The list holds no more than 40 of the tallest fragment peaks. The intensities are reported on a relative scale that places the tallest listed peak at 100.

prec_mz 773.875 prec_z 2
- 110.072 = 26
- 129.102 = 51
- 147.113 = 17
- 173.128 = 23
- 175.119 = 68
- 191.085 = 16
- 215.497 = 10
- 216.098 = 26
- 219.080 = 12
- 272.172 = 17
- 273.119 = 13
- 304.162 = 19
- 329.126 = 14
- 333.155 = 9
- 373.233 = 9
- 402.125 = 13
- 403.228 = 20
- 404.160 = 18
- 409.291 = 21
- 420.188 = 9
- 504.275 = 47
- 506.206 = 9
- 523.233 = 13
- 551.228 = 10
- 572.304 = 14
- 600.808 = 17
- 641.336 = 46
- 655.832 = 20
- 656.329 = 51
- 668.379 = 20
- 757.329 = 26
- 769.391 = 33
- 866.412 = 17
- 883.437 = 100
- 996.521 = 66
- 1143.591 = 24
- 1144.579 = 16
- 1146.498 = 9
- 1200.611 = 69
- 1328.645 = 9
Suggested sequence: MSQGFINQHTVER, confident
PTMs: none; Theoretical neutral mass: 1545.7358 Da; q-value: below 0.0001; Protein: Zinc finger CCCH domain-containing protein 8 (Zc3h8, Q9JJ48); Protein's organism: Mus musculus; Stretches of unproven order: M1-S2
Peaks accounted for:
110.072	Imm-H
175.119	y1
191.085	a2
216.098	internal SQ
219.080	b2
273.119	internal SQG
304.162	y2
329.126	b3-H2O
333.155	internal QGF
403.228	y3
404.160	b4
420.188	internal SQGF
504.275	y4
523.233	a5
551.228	b5
572.304	y9²⁺
600.808	y10²⁺
641.336	y5
655.832	y11-H2O²⁺
656.329	y11-NH3²⁺
769.391	y6
866.412	y7-NH3
883.437	y7
996.521	y8
1143.591	y9
1200.611	y10

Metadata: Sample source (organism): Mus musculus. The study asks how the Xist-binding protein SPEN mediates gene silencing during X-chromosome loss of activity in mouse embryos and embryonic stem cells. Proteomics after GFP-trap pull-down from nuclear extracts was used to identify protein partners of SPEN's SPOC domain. Sample conditions: material: nuclear extract; extract: GFP-trap immunoprecipitate. Enzyme used for proteolysis: trypsin. The mass spectrometer used was Q Exactive HF-X, with HCD as the fragmentation method.